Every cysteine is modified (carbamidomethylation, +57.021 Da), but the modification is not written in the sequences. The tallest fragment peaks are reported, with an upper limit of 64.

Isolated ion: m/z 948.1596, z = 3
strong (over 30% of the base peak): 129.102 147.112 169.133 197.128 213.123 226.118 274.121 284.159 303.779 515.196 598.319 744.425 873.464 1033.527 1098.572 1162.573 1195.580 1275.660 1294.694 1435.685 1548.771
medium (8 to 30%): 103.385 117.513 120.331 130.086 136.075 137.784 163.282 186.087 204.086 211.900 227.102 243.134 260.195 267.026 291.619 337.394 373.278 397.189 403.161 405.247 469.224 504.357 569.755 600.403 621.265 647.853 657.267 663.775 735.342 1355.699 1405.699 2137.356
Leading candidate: KLYPEIEPQPVICLESDACNLLIK
Probability correct: 99%
PTMs: only the fixed ones
Formula: C127H208N30O39S2
Mass error: -3.0 ppm
Share of listed intensity explained: 63%
Cleavages seen: 14 of 23
Observed mass: 2841.457 Da
Residues whose order the peaks leave open: K1-Y3, P4-I6, P8-Q9, S16-C19, N20-L21
Matched peaks:
* 1162.573 = y10
* 1098.572 = b9
* 873.464 = b7
* 1435.685 = y12
* 1033.527 = y9
* 1294.694 = b11
* 147.112 = y1
* 226.118 = int(PQ)
* 274.121 = int(IC)
* 197.128 = int(PV)
* 169.133 = int(PV-CO)
* 1548.771 = y13
* 129.102 = y1-H2O
* 1275.660 = y11
* 598.319 = b10++
* 744.425 = b6
* 405.247 = b3
* 227.102 = int(PE)
* 373.278 = y3
* 136.075 = immonium Y
* 469.224 = int(PEIE)
* 403.161 = int(CLE)
* 260.195 = y2
* 647.853 = b11++
* 600.403 = y5
* 130.086 = y1-NH3
* 243.134 = int(EI)

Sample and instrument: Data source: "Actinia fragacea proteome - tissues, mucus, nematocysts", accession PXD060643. The sample analysed here came from Actinia fragacea. Recorded for this sample: extract: SDT buffer protein extract, trypsin digest. Proteolysis was carried out with trypsin. Fragmentation by HCD; spectra measured on Q Exactive HF.